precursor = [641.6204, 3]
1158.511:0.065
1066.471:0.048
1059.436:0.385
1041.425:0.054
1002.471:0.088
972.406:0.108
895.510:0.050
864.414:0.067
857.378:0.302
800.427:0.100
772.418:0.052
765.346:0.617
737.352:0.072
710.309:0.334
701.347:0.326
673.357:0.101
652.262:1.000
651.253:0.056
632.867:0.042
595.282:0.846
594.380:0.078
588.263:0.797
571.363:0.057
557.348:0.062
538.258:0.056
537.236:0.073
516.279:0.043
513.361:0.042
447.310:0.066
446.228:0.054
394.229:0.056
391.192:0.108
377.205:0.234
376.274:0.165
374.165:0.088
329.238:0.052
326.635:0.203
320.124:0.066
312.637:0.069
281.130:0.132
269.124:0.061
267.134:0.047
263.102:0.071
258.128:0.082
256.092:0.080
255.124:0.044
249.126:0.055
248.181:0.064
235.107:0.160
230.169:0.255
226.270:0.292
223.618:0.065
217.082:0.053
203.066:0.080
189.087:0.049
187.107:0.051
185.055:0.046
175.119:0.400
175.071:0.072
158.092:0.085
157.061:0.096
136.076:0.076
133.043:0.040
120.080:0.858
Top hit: (+229.16)-M(+15.99)C(+57.02)DLVSDFDGFSER [99%]
Modified residues: a TMT 6/10/11-plex tag on the N-terminus, oxidation on M1 and carbamidomethylation on C2 | Explained intensity: 77% | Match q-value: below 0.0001 | Source protein: Adenylosuccinate synthetase isozyme 2 (ADSS2, P30520) | Protein positions: 181-194 | Species: Homo sapiens | Residues the ladder does not order: S12-E13
Fragment ions:
120.080: imm(F)
133.043: imm(C(cam))
158.092: y1-NH3+
175.071: internal-SD-CO
175.119: y1+
185.055: internal-SD-H2O
187.107: internal-VS
189.087: internal-SE-CO
203.066: internal-SD
217.082: internal-SE
230.169: cleaved tag
235.107: internal-FS
263.102: internal-DF
320.124: internal-FDG
374.165: y3-NH3+
377.205: b1+
391.192: y3+
537.236: b2+
538.258: y4+
588.263: b3-CH4SO+
595.282: y5+
652.262: b3+
701.347: b4-CH4SO+
710.309: y6+
737.352: a4+
765.346: b4+
857.378: y7+
864.414: b5+
972.406: y8+
1002.471: b7-CH4SO+
1041.425: y9-H2O+
1059.436: y9+
1066.471: b7+
1158.511: y10+

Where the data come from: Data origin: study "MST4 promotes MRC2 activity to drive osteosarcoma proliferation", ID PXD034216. Species: Homo sapiens. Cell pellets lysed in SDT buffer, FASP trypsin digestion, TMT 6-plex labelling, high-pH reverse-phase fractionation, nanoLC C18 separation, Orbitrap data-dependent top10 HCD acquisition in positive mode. Sample conditions: strain: SaOS-2; material: osteosarcoma cells; tmt mix: MST4 overexpression and empty vector control, three replicates each. Protein cleavage by trypsin. Acquisition details: instrument Orbitrap Fusion, fragmentation HCD.